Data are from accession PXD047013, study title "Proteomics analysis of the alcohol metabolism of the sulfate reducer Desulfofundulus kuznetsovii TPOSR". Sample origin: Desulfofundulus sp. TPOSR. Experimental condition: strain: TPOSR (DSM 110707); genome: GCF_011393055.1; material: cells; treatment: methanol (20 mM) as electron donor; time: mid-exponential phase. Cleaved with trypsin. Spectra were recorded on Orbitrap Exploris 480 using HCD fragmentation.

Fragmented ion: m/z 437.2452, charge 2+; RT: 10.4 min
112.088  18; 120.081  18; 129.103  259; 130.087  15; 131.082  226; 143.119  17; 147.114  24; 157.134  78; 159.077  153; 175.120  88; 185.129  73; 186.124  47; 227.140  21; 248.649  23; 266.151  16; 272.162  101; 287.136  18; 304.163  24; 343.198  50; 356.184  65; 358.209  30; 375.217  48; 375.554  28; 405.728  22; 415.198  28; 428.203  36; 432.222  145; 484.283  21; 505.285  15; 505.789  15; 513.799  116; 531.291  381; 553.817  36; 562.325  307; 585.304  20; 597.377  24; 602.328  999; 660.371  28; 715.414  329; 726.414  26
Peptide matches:
#1 SAIAVQER (confident, 99%)
Molecular formula: C36H64N12O13 | Monoisotopic mass: 872.4716 Da | Error: +4.9 ppm | Explained intensity: 70% | Measured neutral mass: 872.476 Da | Peptide ends: one end was not made by the enzyme | Order not shown by the fragments: S1-A2
Ions assigned: {"y1": 175.12, "y2": 304.16, "y3": 432.22, "y4": 531.29, "y4^2": 266.15, "y5": 602.33, "y6": 715.41, "y6^2": 358.21, "b2": 159.08, "b3": 272.16, "b4": 343.20, "y2-NH3": 287.14, "y3-NH3": 415.20, "y5-NH3": 585.30, "a2": 131.08, "int AI-CO": 157.13, "int AI": 185.13, "imm R-NH3": 112.09}